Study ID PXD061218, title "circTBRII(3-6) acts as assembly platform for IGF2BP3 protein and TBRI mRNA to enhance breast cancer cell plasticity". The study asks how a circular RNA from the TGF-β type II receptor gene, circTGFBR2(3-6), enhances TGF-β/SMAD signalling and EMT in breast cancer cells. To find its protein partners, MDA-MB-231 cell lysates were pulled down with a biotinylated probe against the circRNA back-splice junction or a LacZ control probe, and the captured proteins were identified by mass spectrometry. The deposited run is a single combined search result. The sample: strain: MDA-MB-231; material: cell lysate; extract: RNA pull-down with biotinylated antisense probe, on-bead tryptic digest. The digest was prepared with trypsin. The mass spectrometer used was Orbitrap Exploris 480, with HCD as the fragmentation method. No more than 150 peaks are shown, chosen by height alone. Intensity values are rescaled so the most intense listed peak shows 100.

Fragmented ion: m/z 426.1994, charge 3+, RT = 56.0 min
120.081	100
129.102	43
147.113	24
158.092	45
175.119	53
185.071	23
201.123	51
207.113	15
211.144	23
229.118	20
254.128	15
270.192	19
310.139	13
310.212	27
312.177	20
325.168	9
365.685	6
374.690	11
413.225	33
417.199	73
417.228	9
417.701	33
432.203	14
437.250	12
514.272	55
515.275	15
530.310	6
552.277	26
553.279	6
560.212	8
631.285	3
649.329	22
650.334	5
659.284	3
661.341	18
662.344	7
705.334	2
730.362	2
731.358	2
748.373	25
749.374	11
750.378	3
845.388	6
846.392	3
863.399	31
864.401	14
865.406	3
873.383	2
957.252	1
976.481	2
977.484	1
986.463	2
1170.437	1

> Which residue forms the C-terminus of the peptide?
R (arginine).

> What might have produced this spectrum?
NADLDSFTTHR (90%)

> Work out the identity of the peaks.
ion	m/z
imm(F)	120.081
y_4	514.272
y_1	175.119
internal-DL-CO	201.123
a_2	158.092
y_3	413.225
y_7	863.399
y_6	748.373
internal-DL	229.118
y_2	312.177
y_5	661.341
y_4 iso1	515.275
y_7 iso1	864.401
y_7²⁺	432.203
y_6²⁺	374.690
y_6 iso1	749.374
y_5 iso1	662.344
y_7-H2O	845.388
y_6-H2O²⁺	365.685
y_6 iso2	750.378
y_7-H2O iso1	846.392
y_7 iso2	865.406
y_6-H2O	730.362
y_8	976.481
y_8 iso1	977.484

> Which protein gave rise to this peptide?
F-box/WD repeat-containing protein 8 (FBXW8, Q8N3Y1), residues 540 to 550.

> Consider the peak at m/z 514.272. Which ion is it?
The peak at m/z 514.272 is assigned to y_4, which represents the last 4 residues (TTHR), charge 1+.